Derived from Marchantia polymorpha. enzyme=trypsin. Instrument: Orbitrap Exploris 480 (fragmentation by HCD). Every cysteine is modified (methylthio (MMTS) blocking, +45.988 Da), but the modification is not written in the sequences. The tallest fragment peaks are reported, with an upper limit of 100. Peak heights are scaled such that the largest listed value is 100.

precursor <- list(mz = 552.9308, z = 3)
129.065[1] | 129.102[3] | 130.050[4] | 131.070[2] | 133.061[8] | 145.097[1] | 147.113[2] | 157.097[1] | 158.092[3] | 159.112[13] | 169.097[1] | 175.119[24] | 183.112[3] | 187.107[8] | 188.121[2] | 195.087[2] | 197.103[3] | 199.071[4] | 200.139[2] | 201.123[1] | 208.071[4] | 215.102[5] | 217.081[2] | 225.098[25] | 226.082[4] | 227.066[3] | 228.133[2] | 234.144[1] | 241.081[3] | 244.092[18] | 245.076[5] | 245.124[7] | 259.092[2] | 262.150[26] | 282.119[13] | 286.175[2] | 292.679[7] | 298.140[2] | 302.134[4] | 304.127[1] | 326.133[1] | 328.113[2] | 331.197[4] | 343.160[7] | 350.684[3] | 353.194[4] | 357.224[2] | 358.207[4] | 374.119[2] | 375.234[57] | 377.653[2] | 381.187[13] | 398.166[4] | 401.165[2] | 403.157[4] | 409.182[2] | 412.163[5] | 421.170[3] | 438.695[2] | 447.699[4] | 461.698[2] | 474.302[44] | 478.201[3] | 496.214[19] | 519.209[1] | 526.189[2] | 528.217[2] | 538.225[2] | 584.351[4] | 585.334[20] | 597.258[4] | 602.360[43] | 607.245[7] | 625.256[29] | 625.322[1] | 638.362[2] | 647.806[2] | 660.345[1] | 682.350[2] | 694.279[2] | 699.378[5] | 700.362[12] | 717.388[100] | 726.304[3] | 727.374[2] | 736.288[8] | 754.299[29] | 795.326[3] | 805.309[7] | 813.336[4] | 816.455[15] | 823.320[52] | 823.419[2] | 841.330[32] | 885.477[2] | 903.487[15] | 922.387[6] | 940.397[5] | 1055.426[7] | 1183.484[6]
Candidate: SHGVDEESVDQVLSR (confident)
Modifications: none | Precursor error: -2.7 ppm | Cleavages seen: 13 of 14
Labelled peaks: int. GV-CO at 129.10 | int. GV at 157.10 | y1-NH3+ at 158.09 | int. SV-CO at 159.11 | int. SV-H2O at 169.10 | y1+ at 175.12 | int. LS-H2O at 183.11 | int. SV at 187.11 | y3++ at 188.12 | int. HG at 195.09 | a2+ at 197.10 | int. ES-H2O at 199.07 | int. QV-CO at 200.14 | int. LS at 201.12 | int. VD at 215.10 | int. ES at 217.08 | b2+ at 225.10 | int. DE-H2O at 227.07 | int. QV at 228.13 | int. EE-H2O at 241.08 | int. DQ at 244.09 | int. DE at 245.08 | y2-NH3+ at 245.12 | int. EE at 259.09 | y2+ at 262.15 | b3+ at 282.12 | y5-H2O++ at 292.68 | int. SVD at 302.13 | b6-H2O++ at 304.13 | int. VDQ at 343.16 | y6-NH3++ at 350.68 | a4+ at 353.19 | y3-H2O+ at 357.22 | y3-NH3+ at 358.21 | int. DEE at 374.12 | y3+ at 375.23 | b7++ at 377.65 | b4+ at 381.19 | int. GVDE at 401.17 | int. HGVD at 409.18 | b8-H2O++ at 412.16 | b8++ at 421.17 | b9-H2O++ at 461.70 | y4+ at 474.30 | b5-H2O+ at 478.20 | b5+ at 496.21 | b10-H2O++ at 519.21 | b10++ at 528.22 | y5-H2O+ at 584.35 | y5-NH3+ at 585.33 | a6+ at 597.26 | y5+ at 602.36 | b6-H2O+ at 607.25 | b6+ at 625.26 | y6-H2O+ at 699.38 | y6-NH3+ at 700.36 | y6+ at 717.39 | a7+ at 726.30 | b7-H2O+ at 736.29 | b7+ at 754.30 | a8+ at 813.34 | y7+ at 816.46 | b8-H2O+ at 823.32 | b8+ at 841.33 | y8-H2O+ at 885.48 | y8+ at 903.49 | b9-H2O+ at 922.39 | b9+ at 940.40 | b10+ at 1055.43 | b11+ at 1183.48